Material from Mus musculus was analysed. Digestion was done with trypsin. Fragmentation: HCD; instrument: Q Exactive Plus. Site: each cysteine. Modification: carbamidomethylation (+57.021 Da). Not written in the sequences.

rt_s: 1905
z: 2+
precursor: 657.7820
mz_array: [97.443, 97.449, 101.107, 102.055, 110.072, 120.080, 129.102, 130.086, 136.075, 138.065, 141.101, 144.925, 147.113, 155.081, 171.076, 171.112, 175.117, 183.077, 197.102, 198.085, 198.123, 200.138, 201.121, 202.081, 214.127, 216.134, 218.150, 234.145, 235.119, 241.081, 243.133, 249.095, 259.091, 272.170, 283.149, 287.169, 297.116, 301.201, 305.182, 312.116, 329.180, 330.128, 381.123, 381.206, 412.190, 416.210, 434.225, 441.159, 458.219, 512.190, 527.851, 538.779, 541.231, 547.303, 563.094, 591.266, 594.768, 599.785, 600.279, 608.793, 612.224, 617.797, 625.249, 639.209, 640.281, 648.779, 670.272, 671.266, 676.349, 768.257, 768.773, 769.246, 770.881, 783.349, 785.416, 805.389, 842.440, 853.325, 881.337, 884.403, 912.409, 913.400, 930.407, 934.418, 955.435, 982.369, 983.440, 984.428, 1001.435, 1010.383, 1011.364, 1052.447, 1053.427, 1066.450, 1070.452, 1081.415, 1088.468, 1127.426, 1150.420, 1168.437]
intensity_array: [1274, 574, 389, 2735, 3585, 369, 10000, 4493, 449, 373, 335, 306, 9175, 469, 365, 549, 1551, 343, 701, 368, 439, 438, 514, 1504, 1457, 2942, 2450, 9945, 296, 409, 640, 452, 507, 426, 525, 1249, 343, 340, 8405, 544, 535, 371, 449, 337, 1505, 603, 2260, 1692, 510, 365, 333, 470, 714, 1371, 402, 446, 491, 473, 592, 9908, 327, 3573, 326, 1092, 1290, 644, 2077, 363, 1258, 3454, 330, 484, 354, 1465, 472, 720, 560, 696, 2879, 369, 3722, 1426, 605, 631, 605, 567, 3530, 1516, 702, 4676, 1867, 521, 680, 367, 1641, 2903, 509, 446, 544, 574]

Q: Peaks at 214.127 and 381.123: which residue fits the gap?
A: The separation is 166.996, consistent with serine (S) with phosphorylation at residue mass 166.998.

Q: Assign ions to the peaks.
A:
101.11: immonium K
102.06: immonium E
129.10: y1-H2O
130.09: y1-NH3
147.11: y1
197.10: b2-NH3
214.13: b2
216.13: y2-H2O
234.15: y2
241.08: internal-EE-H2O
243.13: internal-EL
259.09: internal-EE
283.15: b3-H3PO4
287.17: y3-H2O
305.18: y3
381.12: b3
412.19: b4-H3PO4
416.21: y4-H2O
434.23: y4
541.23: b5-H3PO4
547.30: y5
608.79: p-H3PO4(2+)
639.21: b5
648.78: p-H2O(2+)
670.27: b6-H3PO4
676.35: y6
768.26: b6
783.35: b7-H3PO4
805.39: y7
881.34: b7
912.41: b8-H3PO4
934.42: y8
983.44: b9-H3PO4
1010.38: b8
1053.43: a9
1081.42: b9
1150.42: b10-H2O
1168.44: b10

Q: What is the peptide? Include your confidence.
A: GRS(+79.97)EEELEASK 0.99

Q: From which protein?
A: [F-actin]-monooxygenase MICAL3 (Mical3, Q8CJ19), residues 975 to 985.

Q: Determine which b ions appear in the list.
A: b2, b3, b5, b6, b7, b8, b9 and b10.